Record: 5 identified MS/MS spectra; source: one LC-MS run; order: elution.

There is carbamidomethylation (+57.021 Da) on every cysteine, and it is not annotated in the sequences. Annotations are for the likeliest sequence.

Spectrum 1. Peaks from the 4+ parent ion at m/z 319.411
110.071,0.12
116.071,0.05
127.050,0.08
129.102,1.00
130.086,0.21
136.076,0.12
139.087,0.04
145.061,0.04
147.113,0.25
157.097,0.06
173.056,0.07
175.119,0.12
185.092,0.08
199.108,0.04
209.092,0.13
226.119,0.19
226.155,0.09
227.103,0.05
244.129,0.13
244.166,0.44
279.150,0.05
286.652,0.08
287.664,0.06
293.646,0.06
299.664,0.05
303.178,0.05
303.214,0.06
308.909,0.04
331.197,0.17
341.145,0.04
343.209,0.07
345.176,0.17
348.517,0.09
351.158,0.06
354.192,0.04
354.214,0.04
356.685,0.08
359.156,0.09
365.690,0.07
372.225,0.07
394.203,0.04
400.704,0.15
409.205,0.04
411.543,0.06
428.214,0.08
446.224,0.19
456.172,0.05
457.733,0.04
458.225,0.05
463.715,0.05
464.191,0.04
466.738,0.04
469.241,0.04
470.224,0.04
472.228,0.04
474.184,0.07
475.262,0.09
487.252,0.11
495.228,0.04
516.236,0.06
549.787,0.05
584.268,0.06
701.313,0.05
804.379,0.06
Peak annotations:
| m/z | ion |
|---|---|
| 147.113 | y1 |
| 244.166 | y2 |
| 331.197 | y3 |
| 446.224 | y4 |
| 287.664 | y5 2+ |
| 345.176 | y6 2+ |
| 804.379 | y7 |
| 466.738 | y8 2+ |
| 354.192 | y9 3+ |
| 293.646 | b5 2+ |
| 701.313 | b6 |
| 351.158 | b6 2+ |
| 516.236 | b9 2+ |
| 129.102 | y1-H2O |
| 130.086 | y1-NH3 |
| 226.155 | y2-H2O |
| 157.097 | y3-H2O 2+ |
| 428.214 | y4-H2O |
| 279.150 | y5-NH3 2+ |
| 457.733 | y8-H2O 2+ |
| 458.225 | y8-NH3 2+ |
| 463.715 | b8-H2O 2+ |
| 359.156 | int(KDD) |
| 372.225 | int(DKK) |
| 474.184 | int(DDKD) |
| 487.252 | int(DKKD) |
Interpretation: [Acetyl]-GDKKDDKDSPK (confidence 0.99)
Theoretical neutral mass: 1273.6150 Da; Cleavages seen: 9 of 10; Observed mass: 1273.615 Da; Order not shown by the fragments: G1-D2

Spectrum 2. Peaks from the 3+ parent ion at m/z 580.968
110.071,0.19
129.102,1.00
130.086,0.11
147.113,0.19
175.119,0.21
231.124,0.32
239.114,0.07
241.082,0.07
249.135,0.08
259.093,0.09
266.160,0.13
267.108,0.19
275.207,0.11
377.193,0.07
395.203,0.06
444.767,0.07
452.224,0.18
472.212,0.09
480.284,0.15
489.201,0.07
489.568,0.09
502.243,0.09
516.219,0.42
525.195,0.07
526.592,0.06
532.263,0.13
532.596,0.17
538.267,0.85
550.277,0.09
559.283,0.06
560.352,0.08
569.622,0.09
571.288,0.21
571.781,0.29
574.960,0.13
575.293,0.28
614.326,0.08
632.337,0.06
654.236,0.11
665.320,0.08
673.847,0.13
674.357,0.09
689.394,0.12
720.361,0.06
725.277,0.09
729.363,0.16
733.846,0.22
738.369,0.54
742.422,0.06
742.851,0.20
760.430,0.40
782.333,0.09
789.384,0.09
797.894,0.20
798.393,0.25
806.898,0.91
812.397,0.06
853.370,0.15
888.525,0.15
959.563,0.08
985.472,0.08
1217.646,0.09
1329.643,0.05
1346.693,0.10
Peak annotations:
| m/z | ion |
|---|---|
| 147.113 | y1 |
| 275.207 | y2 |
| 560.352 | y4 |
| 689.394 | y5 |
| 760.430 | y6 |
| 888.525 | y7 |
| 444.767 | y7 2+ |
| 959.563 | y8 |
| 480.284 | y8 2+ |
| 1217.646 | y10 |
| 1346.693 | y11 |
| 673.847 | y11 2+ |
| 738.369 | y12 2+ |
| 806.898 | y13 2+ |
| 538.267 | y13 3+ |
| 266.160 | b2 |
| 395.203 | b3 |
| 782.333 | b6 |
| 853.370 | b7 |
| 733.846 | b12 2+ |
| 797.894 | b13 2+ |
| 129.102 | y1-H2O |
| 130.086 | y1-NH3 |
| 742.422 | y6-H2O |
| 729.363 | y12-H2O 2+ |
| 798.393 | y13-NH3 2+ |
| 249.135 | b2-NH3 |
| 377.193 | b3-H2O |
| 789.384 | b13-NH3 2+ |
| 574.960 | prec-H2O 3+ |
| 575.293 | prec-NH3 3+ |
| 239.114 | int(HE-CO) |
| 241.082 | int(EE-H2O) |
| 259.093 | int(EE) |
| 267.108 | int(HE) |
| 525.195 | int(HEEE) |
| 110.071 | imm(H) |
Interpretation: KHEEEEAKAEREKK (confidence 0.99)
Theoretical neutral mass: 1739.8802 Da; Cleavages seen: 11 of 13; Observed mass: 1739.882 Da; Order not shown by the fragments: R11-E12

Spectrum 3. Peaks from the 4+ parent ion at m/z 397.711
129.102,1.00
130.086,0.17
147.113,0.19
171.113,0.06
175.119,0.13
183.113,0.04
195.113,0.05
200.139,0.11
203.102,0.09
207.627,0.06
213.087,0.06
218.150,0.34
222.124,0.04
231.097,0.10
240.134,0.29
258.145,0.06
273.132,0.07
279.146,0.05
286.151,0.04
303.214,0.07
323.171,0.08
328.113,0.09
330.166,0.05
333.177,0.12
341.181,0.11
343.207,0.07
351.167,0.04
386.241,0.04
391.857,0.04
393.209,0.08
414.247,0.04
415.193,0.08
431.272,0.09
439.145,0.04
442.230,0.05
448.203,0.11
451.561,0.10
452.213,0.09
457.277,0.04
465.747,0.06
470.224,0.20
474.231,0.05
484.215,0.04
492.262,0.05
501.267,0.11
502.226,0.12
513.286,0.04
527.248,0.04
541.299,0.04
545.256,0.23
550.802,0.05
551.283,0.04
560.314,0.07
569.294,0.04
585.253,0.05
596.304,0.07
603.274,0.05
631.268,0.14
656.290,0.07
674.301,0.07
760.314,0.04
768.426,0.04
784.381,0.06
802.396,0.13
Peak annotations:
| m/z | ion |
|---|---|
| 147.113 | y1 |
| 218.150 | y2 |
| 333.177 | y3 |
| 448.203 | y4 |
| 545.256 | y5 |
| 273.132 | y5 2+ |
| 674.301 | y6 |
| 802.396 | y7 |
| 465.747 | y8 2+ |
| 501.267 | y9 2+ |
| 550.802 | y10 2+ |
| 258.145 | b2 |
| 129.102 | y1-H2O |
| 130.086 | y1-NH3 |
| 200.139 | y2-H2O |
| 527.248 | y5-H2O |
| 656.290 | y6-H2O |
| 784.381 | y7-H2O |
| 492.262 | y9-H2O 2+ |
| 240.134 | b2-H2O |
| 341.181 | b3-H2O |
| 470.224 | b4-H2O |
| 569.294 | b5-H2O |
| 768.426 | b7-H2O |
| 513.286 | b9-H2O 2+ |
| 393.209 | prec-H2O 4+ |
| 171.113 | int(VA) |
| 203.102 | int(TE-CO) |
| 213.087 | int(PD) |
| 231.097 | int(TE) |
| 328.113 | int(PDD) |
| 330.166 | int(TEV) |
| 386.241 | int(KKE) |
| 457.277 | int(AKKE) |
Interpretation: EKTEVAKKEPDDAK (confidence 0.99)
Theoretical neutral mass: 1586.8152 Da; Cleavages seen: 11 of 13; Observed mass: 1586.815 Da; Order not shown by the fragments: E1-K2, T3-E4

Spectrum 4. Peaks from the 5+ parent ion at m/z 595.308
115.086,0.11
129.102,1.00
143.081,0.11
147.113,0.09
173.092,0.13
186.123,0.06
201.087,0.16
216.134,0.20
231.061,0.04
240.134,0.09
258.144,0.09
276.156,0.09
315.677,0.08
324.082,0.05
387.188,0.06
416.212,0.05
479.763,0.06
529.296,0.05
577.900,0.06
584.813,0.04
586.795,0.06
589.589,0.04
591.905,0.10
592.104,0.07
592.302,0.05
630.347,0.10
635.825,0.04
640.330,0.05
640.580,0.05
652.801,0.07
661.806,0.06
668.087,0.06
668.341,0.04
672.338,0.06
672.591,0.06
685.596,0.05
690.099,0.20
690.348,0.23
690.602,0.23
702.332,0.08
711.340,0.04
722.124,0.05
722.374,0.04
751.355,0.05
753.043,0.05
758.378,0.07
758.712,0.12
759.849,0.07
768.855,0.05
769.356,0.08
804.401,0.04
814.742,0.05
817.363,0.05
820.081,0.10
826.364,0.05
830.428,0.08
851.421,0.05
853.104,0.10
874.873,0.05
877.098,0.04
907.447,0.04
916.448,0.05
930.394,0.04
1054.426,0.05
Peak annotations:
| m/z | ion |
|---|---|
| 147.113 | y1 |
| 276.156 | y2 |
| 630.347 | y5 |
| 315.677 | y5 2+ |
| 830.428 | y7 |
| 479.763 | y8 2+ |
| 529.296 | y9 2+ |
| 851.421 | y14 2+ |
| 758.378 | y19 3+ |
| 820.081 | y21 3+ |
| 853.104 | y22 3+ |
| 577.900 | y25 5+ |
| 216.134 | b2 |
| 416.212 | b4 |
| 258.144 | b5 2+ |
| 672.338 | b18 3+ |
| 129.102 | y1-H2O |
| 387.188 | y3-H2O |
| 584.813 | y10-H2O 2+ |
| 907.447 | y15-NH3 2+ |
| 591.905 | prec-NH3 5+ |
| 592.104 | prec-NH3 5+ M+1 |
| 592.302 | prec-NH3 5+ M+2 |
| 758.712 | y19 3+ M+1 |
Interpretation: SKAEVGKGEQKEEEEKEVKEAPKEEK (confidence 0.90)
Theoretical neutral mass: 2971.4986 Da; Cleavages seen: 12 of 25; Observed mass: 2971.504 Da; Order not shown by the fragments: A3-E4, G6-K7, G8-E12, E13-E17, E20-A21, P22-E24

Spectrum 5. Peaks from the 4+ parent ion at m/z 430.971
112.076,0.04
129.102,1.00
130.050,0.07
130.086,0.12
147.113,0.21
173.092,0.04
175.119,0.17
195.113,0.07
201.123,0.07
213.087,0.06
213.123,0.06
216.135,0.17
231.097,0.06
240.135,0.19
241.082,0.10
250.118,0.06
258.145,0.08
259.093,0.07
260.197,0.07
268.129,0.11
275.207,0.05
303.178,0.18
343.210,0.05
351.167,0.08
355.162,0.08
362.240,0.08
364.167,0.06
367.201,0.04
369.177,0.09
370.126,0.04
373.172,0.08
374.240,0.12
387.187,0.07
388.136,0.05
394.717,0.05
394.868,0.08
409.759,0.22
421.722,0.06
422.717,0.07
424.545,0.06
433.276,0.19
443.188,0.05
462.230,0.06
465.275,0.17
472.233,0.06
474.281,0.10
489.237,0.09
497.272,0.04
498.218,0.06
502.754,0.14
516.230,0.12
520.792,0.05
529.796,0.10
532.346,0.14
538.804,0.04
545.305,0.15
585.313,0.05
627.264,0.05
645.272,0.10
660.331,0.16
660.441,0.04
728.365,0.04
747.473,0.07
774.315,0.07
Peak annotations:
| m/z | ion |
|---|---|
| 147.113 | y1 |
| 275.207 | y2 |
| 362.240 | y3 |
| 433.276 | y4 |
| 532.346 | y5 |
| 660.441 | y6 |
| 747.473 | y7 |
| 374.240 | y7 2+ |
| 409.759 | y8 2+ |
| 474.281 | y9 2+ |
| 538.804 | y10 2+ |
| 258.145 | b2 |
| 387.187 | b3 |
| 516.230 | b4 |
| 645.272 | b5 |
| 774.315 | b6 |
| 129.102 | y1-H2O |
| 130.086 | y1-NH3 |
| 465.275 | y9-H2O 2+ |
| 529.796 | y10-H2O 2+ |
| 240.135 | b2-H2O |
| 369.177 | b3-H2O |
| 498.218 | b4-H2O |
| 627.264 | b5-H2O |
| 370.126 | int(EEE-H2O) |
| 388.136 | int(EEE) |
Interpretation: KEEEEEEASKVASKK (confidence 0.99)
Theoretical neutral mass: 1719.8527 Da; Cleavages seen: 13 of 14; Observed mass: 1719.855 Da; Order not shown by the fragments: K1-E2

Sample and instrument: Species sampled: Homo sapiens. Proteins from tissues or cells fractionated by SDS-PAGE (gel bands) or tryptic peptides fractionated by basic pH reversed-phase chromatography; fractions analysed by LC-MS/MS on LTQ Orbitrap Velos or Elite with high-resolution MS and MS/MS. Protease for the digest: trypsin. MS/MS fragmentation: HCD.